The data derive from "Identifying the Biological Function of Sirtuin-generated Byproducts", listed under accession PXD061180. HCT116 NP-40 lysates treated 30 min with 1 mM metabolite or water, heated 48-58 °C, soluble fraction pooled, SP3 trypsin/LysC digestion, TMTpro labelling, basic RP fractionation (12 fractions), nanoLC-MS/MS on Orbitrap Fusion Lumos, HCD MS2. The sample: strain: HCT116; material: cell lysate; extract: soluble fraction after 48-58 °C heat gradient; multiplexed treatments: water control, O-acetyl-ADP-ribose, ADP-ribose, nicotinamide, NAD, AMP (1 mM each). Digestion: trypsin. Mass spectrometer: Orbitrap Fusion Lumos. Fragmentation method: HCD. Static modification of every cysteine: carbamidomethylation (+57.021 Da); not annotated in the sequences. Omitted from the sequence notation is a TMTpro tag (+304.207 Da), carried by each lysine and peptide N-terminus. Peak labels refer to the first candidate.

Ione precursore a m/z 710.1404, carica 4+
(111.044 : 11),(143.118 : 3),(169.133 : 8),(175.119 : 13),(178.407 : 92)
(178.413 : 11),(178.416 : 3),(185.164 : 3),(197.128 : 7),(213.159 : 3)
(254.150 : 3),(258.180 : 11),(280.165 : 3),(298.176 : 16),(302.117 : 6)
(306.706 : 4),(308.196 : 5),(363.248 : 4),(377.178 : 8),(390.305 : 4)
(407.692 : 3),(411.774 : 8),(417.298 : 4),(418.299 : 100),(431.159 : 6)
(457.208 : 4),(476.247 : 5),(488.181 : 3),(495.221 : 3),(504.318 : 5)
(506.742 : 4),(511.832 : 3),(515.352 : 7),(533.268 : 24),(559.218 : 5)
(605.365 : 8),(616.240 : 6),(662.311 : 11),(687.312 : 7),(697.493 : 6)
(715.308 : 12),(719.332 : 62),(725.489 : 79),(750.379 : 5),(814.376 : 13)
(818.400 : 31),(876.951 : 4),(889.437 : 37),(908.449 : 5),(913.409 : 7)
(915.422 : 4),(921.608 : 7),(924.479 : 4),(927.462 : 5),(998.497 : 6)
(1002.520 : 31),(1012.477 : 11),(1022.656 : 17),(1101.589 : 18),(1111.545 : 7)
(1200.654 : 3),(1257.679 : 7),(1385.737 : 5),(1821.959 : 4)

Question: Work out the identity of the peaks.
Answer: 175.119 = y1, 377.178 = y3, 476.247 = y4, 533.268 = y5, 662.311 = y6, 719.332 = y7, 818.400 = y8, 889.437 = y9, 1002.520 = y10, 1101.589 = y11, 1200.654 = y12, 1257.679 = y13, 1385.737 = y15, 908.449 = y19^2+, 418.299 = b1, 515.352 = b2, 725.489 = b4, 921.608 = b6, 1022.656 = b7, 390.305 = a1, 697.493 = a4, 169.133 = int. PV-CO, 185.164 = int. VI-CO, 197.128 = int. PV, 213.159 = int. VI, 280.165 = int. PVT-H2O, 298.176 = int. PVT, 302.117 = int. PGM(+15.99), 308.196 = int. PPL, 431.159 = int. PGM(+15.99)E, 488.181 = int. PGM(+15.99)EG, 504.318 = int. PPLPV, 559.218 = int. PGM(+15.99)EGA, 605.365 = int. PPLPVT

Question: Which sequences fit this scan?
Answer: LPPLPVTPGM(+15.99)EGAGVVIAVGEGVSDR
Estimated confidence: 99%
Other contenders: nothing close